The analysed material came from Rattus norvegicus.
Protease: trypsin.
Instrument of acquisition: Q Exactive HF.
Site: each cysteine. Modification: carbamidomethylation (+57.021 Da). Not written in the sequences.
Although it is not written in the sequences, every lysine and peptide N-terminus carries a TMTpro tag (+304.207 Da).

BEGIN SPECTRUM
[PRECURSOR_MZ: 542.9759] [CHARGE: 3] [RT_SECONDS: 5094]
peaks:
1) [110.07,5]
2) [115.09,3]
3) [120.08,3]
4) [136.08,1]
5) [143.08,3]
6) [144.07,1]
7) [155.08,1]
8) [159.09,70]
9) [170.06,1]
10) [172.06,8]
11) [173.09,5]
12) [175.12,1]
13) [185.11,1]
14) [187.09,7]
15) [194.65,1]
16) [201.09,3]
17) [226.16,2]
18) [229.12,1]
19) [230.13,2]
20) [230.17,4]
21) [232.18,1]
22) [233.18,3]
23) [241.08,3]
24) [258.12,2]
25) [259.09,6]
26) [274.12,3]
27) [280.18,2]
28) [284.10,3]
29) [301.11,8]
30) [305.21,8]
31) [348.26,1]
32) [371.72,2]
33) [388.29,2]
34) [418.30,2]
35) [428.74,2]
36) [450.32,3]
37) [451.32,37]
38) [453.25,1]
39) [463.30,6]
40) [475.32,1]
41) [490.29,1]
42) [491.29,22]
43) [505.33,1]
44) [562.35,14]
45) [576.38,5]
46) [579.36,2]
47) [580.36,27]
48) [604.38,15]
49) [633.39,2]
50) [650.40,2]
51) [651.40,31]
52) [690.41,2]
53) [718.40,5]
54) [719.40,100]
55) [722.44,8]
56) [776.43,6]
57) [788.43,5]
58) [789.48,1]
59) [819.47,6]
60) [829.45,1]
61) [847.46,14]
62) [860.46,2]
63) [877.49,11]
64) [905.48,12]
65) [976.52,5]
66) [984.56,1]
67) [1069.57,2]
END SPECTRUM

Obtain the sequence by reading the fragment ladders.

A neutral mass of 1625.906 Da follows from the precursor at m/z 542.9759 with charge 3+.

y-ion ladder, read starting at the C-terminus, from H2O plus a proton (19.018):
y1 451.32: +432.30 = K(+304.21)
y2 580.36: +129.04 = E
y3 651.40: +71.04 = A
y4 722.44: +71.04 = A
Last y ion to whole peptide (MH+): 904.47 = an open gap

With a proton (1.007) as the starting point, the b ladder from the N-terminus reads:
b1 491.29: +490.28 = W with the terminal +304.21
b2 604.38: +113.09 = L/I
b3 719.40: +115.02 = D
b4 905.48: +186.08 = W
b5 976.52: +71.04 = A
Last b -> MH+ - H2O (whole peptide): 632.38 = an open gap

The assignment is WLDWAAEK, and calculation gives its mass as 1625.906 Da. The ladders do not distinguish L from I.

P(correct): 99%
Assigned peaks: internal AA-CO = 115.09, internal AA = 143.08, imm. W = 159.09, internal AE-CO = 173.09, internal AE = 201.09, y1++ = 226.16, internal LD = 229.12, internal WA-CO = 230.13, internal WA = 258.12, whole tag = 305.21, y1 = 451.32, a1 = 463.30, b1 = 491.29, y2-H2O = 562.35, a2 = 576.38, y2 = 580.36, b2 = 604.38, y3-H2O = 633.39, y3 = 651.40, b3 = 719.40, y4 = 722.44, a4 = 877.49, b4 = 905.48, b5 = 976.52